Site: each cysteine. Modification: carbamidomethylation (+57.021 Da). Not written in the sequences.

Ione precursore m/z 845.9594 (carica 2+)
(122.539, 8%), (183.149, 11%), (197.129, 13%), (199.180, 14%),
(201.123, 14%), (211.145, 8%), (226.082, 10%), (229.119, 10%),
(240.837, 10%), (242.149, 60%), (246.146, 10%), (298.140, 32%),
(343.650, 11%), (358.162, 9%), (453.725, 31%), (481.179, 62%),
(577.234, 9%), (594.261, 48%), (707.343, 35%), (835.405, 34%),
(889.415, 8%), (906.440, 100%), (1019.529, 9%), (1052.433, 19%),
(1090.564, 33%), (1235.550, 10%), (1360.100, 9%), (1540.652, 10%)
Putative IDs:
1. NDNHIIQAIALLDQL (prob. 0.99)
Chemical formula: C74H123N21O24
Theoretical neutral mass: 1689.9050 Da
Mass error: -0.4 ppm
Matched intensity: 73%
Cleavages seen: 7 of 14
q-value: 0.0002
Peptide ends: one end was not made by the enzyme
Residues whose order the peaks leave open: N1-H4, L11-L15
Interpreted peaks:
481.179  b4
594.261  b5
707.343  b6
835.405  b7
906.440  b8
453.725  b8++
1019.529  b9
1090.564  b10
242.149  y2-H2O
358.162  y3-NH3
577.234  b5-NH3
889.415  b8-NH3
201.123  int. LD-CO
229.119  int. LD

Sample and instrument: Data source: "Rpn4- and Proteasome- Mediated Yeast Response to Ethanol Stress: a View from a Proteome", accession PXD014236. Sample: Saccharomyces cerevisiae. Recorded for this sample: medium: YPD. Protease used: trypsin. What were the spectra measured on? Q Exactive HF.